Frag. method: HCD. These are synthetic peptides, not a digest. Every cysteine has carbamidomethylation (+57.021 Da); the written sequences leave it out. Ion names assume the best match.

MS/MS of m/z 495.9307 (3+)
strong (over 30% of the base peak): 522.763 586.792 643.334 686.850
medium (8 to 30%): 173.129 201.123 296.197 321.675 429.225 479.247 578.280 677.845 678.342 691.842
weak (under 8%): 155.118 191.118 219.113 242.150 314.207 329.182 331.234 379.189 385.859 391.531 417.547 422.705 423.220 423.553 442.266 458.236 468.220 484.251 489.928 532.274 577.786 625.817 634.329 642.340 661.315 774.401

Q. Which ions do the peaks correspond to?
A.
- a2, 173.129
- b2, 201.123
- internal LQ, 242.150
- b3-H2O, 296.197
- b3, 314.207
- y5 2+, 321.675
- internal SLQ, 329.182
- y6 2+, 379.189
- y10 3+, 391.531
- y7 2+, 422.705
- y11 3+, 429.225
- b4, 442.266
- y12 3+, 458.236
- y8 2+, 479.247
- precursor-H2O 3+, 489.928
- y9 2+, 522.763
- y10-H2O 2+, 577.786
- y10-NH3 2+, 578.280
- y10 2+, 586.792
- y11-H2O 2+, 634.329
- y5, 642.340
- y11 2+, 643.334
- y12-H2O 2+, 677.845
- y12-NH3 2+, 678.342
- y12 2+, 686.850

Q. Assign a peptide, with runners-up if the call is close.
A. LSLQSLSDSRHSR (confidence 99%)